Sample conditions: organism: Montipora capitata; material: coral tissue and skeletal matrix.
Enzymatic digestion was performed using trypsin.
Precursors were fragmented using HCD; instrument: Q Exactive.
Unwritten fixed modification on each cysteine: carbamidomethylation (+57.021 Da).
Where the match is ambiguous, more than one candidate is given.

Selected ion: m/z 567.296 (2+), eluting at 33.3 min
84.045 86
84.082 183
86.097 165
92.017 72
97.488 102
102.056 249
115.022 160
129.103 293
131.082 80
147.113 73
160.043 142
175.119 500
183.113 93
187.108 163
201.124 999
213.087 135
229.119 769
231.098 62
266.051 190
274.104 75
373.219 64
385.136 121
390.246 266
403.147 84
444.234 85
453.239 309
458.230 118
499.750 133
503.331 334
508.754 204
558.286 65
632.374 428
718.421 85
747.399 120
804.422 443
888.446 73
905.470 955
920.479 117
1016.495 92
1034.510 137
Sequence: VETGDELSKR
Probability: 0.99
Modifications: none | Elemental formula: C46H80N14O19 | Matched intensity: 78% | Bonds covered: 8 of 9 | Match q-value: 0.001 | Precursor neutral mass: 1132.577 Da
Peak identities:
ion	m/z
y1	175.119
y3	390.246
y4	503.331
y5	632.374
y6	747.399
y7	804.422
y8	905.470
y8^2+	453.239
y9	1034.510
b2	229.119
y3-17	373.219
y8-17	888.446
y8-18^2+	444.234
y9-18	1016.495
y9-18^2+	508.754
a2	201.124
precursor-18^2+	558.286
ET-18 internal	213.087
ET internal	231.098
TGD internal	274.104
ETGD internal	403.147
E-18 immonium	84.045
K-17 immonium	84.082
L/I immonium	86.097
E immonium	102.056